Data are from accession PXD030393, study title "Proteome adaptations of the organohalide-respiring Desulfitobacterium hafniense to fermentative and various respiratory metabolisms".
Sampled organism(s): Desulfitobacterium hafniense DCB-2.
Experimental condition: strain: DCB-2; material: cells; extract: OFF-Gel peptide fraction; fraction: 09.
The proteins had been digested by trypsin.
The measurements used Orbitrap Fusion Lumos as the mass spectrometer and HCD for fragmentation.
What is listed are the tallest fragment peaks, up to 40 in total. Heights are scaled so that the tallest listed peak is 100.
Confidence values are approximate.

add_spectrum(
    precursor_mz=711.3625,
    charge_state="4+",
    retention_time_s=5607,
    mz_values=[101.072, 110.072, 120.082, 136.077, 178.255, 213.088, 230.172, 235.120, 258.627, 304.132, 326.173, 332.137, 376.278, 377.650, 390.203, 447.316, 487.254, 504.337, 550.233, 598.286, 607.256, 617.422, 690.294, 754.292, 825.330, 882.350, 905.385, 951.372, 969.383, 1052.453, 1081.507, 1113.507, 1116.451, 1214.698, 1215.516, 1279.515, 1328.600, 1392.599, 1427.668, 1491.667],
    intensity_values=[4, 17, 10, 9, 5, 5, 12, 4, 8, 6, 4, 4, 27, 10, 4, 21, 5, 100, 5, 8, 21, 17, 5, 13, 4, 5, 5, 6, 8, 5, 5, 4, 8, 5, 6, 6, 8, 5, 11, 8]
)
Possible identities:
* [TMT6plex]-C[Carbamidomethyl]C[Carbamidomethyl]GM[Oxidation]AGSFYLVHPDLSGQIGAK[TMT6plex] [high]
Elemental formula: C118[13C]8H198N30[15N]2O36S3
Precursor mass error: +6.7 ppm
Share of listed intensity explained: 90%
Bonds covered: 16 of 21
Protein match: Glycolate oxidase iron-sulfur subunit (Dhaf_4517, B8FWM0)
Organism: Desulfitobacterium hafniense
Annotation: y1 = 376.278 | y2 = 447.316 | y3 = 504.337 | y4 = 617.422 | y10 = 1214.698 | b1 = 390.203 | b2 = 550.233 | b3 = 607.256 | b4 = 754.292 | b5 = 825.330 | b6 = 882.350 | b7 = 969.383 | b8 = 1116.451 | b9 = 1279.515 | b10 = 1392.599 | b11 = 1491.667 | b18 2+ = 1113.507 | b4-CH4SO = 690.294 | b7-CH4SO = 905.385 | b7-H2O = 951.372 | b8-CH4SO = 1052.453 | b9-CH4SO = 1215.516 | b10-CH4SO = 1328.600 | b11-CH4SO = 1427.668 | internal-PD = 213.088 | internal-HP = 235.120 | internal-PDL = 326.173 | internal-PDLSGQ = 598.286 | Q immonium = 101.072 | H immonium = 110.072 | F immonium = 120.082 | Y immonium = 136.077 | whole tag = 230.172